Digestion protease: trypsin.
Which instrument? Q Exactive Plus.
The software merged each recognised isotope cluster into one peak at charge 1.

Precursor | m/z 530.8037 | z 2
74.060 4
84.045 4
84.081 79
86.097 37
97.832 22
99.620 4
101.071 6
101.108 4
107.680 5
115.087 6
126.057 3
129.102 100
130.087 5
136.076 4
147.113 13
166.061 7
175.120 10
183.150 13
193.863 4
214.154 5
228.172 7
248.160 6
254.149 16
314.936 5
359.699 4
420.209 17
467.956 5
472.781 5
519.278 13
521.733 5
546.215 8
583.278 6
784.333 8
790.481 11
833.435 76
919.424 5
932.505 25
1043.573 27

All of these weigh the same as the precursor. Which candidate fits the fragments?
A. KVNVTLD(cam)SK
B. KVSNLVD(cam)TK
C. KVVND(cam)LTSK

It's B: KVSNLVD(cam)TK.

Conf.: 90%
What each peak is:
129.102  y1-H2O+
84.081  imm K-NH3
833.435  y7+
86.097  imm L/I
932.505  y8+
420.209  y3+
519.278  y4+
147.113  y1+
228.172  b2+
248.160  y2+
130.087  y1-NH3+
74.060  imm T
101.108  a1+